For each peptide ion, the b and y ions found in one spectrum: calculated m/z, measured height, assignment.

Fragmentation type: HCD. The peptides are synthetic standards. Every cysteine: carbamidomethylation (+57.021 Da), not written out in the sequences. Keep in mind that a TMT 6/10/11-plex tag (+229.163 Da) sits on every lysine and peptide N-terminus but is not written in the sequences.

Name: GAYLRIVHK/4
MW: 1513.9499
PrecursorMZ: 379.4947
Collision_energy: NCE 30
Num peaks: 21
257.171 250 y2^2
287.192 40 b1
306.705 20 y3^2
332.229 10 y6^3
358.229 210 b2
363.247 20 y4^2
376.276 999 y1
380.568 40 b8^3
395.742 749 b5^2
441.298 40 y5^2
452.284 360 b6^2
497.840 100 y6^2
501.819 849 b7^2
513.335 200 y2
521.292 170 b3
570.348 70 b8^2
579.371 90 y7^2
612.403 30 y3
614.890 40 y8^2
634.376 40 b4
903.561 10 b6

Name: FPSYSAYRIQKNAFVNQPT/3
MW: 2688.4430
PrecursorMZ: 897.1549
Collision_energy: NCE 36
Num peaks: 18
120.066 100 y1
217.118 999 y2
377.239 919 b1
474.291 10 b2
561.323 40 b3
601.314 60 b8^2
721.885 20 b10^2
724.387 60 b4
811.419 70 b5
882.456 90 b6
900.514 50 b11^2
957.536 80 b12^2
993.054 120 b13^2
1066.588 170 b14^2
1108.587 30 y17^2
1116.123 60 b15^2
1157.113 80 y18^2
1173.144 200 b16^2

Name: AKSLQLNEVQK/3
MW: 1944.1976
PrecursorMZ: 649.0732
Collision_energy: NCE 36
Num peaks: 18
252.671 48 y2^2
301.207 48 b1
373.252 95 b3^2
376.276 380 y1
429.794 285 b4^2
493.824 999 b5^2
504.334 619 y2
550.366 333 b6^2
603.403 380 y3
607.387 476 b7^2
671.908 714 b8^2
721.443 285 b9^2
732.445 190 y4
785.472 95 b10^2
846.488 238 y5
959.572 190 y6
986.640 95 b5
1087.631 48 y7

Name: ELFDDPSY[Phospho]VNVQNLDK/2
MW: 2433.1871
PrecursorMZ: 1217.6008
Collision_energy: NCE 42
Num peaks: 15
359.213 999 b1
376.276 829 y1
472.297 460 b2
491.303 210 y2
604.387 140 y3
619.365 160 b3
718.430 140 y4
734.392 450 b4
846.488 90 y5
849.419 829 b5
945.557 50 y6
946.472 20 b6
1033.504 60 b7
1059.600 80 y7
1276.534 20 b8

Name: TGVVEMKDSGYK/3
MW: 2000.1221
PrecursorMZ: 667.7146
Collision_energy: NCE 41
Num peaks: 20
331.218 410 b1
376.276 999 y1
388.239 669 b2
487.308 889 b3
539.339 120 y2
578.342 110 y6^2
586.376 470 b4
596.361 280 y3
602.362 130 b7^2
643.863 210 y7^2
659.876 430 b8^2
683.393 949 y4
708.384 120 y8^2
715.419 599 b5
731.902 120 b10^2
757.918 150 y9^2
798.419 460 y5
835.963 190 y11^2
846.459 230 b6
1514.829 110 y9

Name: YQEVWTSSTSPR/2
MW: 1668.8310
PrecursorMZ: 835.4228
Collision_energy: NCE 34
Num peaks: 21
175.119 330 y1
272.172 370 y2
359.204 160 y3
393.234 849 b1
460.251 100 y4
521.292 480 b2
547.283 110 y5
634.315 240 y6
650.335 949 b3
735.363 330 y7
749.403 999 b4
921.442 639 y8
935.482 400 b5
1020.511 490 y9
1036.530 210 b6
1123.562 110 b7
1149.553 320 y10
1210.594 80 b8
1277.612 579 y11
1311.642 90 b9
1398.674 140 b10

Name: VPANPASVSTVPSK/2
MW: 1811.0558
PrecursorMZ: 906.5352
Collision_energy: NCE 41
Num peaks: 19
329.239 629 b1
376.276 220 y1
426.291 50 b2
463.308 80 y2
497.328 100 b3
560.361 999 y3
611.371 230 b4
659.429 120 y4
708.424 20 b5
760.477 50 y5
779.461 40 b6
847.509 120 y6
866.493 50 b7
946.577 30 y7
965.562 20 b8
1033.609 30 y8
1052.594 20 b9
1153.641 10 b10
1201.699 30 y10

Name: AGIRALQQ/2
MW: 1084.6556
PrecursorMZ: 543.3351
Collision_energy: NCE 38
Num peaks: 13
147.076 354 y1
275.135 126 y2
301.207 190 b1
314.211 379 b4^2
349.729 139 b5^2
358.229 139 b2
406.271 240 b6^2
470.301 999 b7^2
471.313 341 b3
615.357 114 y5
785.463 367 y7
811.535 89 b6
939.594 89 b7

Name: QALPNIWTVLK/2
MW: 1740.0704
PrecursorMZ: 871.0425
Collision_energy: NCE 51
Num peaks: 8
358.229 999 b1
376.276 130 y1
429.266 609 b2
489.360 80 y2
542.350 210 b3
588.428 30 y3
689.476 20 y4
753.446 70 b5